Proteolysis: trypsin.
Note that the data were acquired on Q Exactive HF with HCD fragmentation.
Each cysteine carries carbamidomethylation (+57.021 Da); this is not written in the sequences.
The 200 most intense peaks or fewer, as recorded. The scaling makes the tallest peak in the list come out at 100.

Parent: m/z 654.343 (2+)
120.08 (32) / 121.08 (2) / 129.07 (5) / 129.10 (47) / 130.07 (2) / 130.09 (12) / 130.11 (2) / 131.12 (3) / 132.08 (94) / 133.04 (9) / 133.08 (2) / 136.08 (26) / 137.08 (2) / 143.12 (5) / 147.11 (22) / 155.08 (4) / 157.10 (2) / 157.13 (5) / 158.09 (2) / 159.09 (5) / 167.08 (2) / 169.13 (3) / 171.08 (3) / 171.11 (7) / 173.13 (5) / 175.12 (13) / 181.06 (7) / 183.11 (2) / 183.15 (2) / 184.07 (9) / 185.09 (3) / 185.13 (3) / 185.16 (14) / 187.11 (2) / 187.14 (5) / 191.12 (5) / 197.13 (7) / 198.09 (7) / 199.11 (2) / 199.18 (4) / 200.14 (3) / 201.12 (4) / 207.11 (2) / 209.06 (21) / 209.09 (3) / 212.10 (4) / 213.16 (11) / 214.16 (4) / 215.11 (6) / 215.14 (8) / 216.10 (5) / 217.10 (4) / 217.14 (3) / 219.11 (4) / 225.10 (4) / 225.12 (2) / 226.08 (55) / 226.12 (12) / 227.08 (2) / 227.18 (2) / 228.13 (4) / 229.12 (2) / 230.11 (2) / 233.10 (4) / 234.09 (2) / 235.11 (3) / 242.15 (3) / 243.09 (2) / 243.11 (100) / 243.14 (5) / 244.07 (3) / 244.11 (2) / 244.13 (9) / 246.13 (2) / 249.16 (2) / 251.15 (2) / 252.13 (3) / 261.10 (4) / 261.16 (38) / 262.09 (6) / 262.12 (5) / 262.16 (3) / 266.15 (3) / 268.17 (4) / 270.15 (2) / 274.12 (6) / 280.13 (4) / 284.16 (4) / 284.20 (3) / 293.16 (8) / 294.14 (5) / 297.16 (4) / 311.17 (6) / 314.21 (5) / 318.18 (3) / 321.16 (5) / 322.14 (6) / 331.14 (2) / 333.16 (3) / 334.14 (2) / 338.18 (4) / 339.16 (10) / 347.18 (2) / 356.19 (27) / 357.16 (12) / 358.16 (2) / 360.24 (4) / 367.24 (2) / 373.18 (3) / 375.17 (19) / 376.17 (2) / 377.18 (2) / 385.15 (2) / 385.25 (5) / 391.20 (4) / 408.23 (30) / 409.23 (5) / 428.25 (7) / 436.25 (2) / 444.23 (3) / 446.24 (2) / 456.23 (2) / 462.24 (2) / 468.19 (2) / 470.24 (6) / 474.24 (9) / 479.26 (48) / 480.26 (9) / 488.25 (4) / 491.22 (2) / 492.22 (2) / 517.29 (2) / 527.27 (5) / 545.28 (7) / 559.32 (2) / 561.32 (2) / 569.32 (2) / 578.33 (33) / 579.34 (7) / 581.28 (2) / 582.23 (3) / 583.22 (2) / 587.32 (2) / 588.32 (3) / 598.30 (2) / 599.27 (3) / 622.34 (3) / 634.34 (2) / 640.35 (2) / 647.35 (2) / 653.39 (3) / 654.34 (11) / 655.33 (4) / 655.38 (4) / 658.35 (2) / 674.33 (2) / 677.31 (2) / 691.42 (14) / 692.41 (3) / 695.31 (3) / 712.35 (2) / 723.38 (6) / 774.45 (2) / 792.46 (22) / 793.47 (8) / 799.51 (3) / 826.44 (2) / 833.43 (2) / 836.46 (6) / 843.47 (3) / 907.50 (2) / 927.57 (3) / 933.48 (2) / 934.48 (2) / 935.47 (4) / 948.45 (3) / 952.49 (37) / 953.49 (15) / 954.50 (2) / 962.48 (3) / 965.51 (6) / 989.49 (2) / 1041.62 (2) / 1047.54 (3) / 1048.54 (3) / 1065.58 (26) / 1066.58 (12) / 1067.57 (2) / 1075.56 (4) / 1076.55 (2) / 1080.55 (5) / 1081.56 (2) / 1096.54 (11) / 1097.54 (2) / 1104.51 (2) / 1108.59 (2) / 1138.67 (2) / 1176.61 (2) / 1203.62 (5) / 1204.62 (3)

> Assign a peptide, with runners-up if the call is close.
NQLCTIVAFNK
Confidence: 99%

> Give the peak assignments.
120.08 Imm-F | 121.08 Imm-F 13C | 129.10 y1-H2O+ | 130.09 y1-NH3+ | 130.11 y1-H2O+ 13C | 133.04 Imm-C(cam) | 143.12 int VA-CO | 147.11 y1+ | 171.11 int VA | 185.16 int IV-CO | 187.14 int TI-CO | 191.12 int AF-CO | 197.13 int TI-H2O | 213.16 int IV | 214.16 int QL-CO | 215.11 a2+ | 215.14 int TI | 219.11 int AF | 225.10 b2-H2O+ | 226.08 b2-NH3+ | 234.09 int CT-CO | 242.15 int QL | 243.11 b2+ | 244.07 int CT-H2O | 244.13 y2-NH3+ | 246.13 int LC-CO | 261.16 y2+ | 262.09 int CT | 262.12 int FN | 262.16 y2+ 13C | 274.12 int LC | 284.20 int IVA | 314.21 int TIV | 318.18 int VAF | 333.16 int AFN | 338.18 b3-H2O+ | 339.16 b3-NH3+ | 356.19 b3+ | 375.17 int LCT | 376.17 int LCT 13C | 385.25 int TIVA | 391.20 y3-NH3+ | 408.23 y3+ | 409.23 y3+ 13C | 479.26 y4+ | 480.26 y4+ 13C | 488.25 int LCTI | 578.33 y5+ | 579.34 y5+ 13C | 588.32 y10-H2O++ | 691.42 y6+ | 712.35 b6-H2O+ | 774.45 y7-H2O+ | 792.46 y7+ | 793.47 y7+ 13C | 934.48 y8-H2O+ | 935.47 y8-NH3+ | 952.49 y8+ | 953.49 y8+ 13C | 954.50 y8+ 13C2 | 1047.54 b9+ | 1048.54 y9-NH3+ | 1065.58 y9+ | 1066.58 y9+ 13C | 1067.57 y9+ 13C2 | 1176.61 y10-NH3+

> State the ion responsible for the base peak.
m/z 243.11 is labelled b2+, which refers to the first 2 residues (NQ), charge 1+.

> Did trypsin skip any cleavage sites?
Missed cleavages: none.

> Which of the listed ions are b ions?
b2, b3 and b9.

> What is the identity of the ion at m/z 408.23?
The peak at m/z 408.23 is the ion y3+, which here means the last 3 residues (FNK), charge 1+.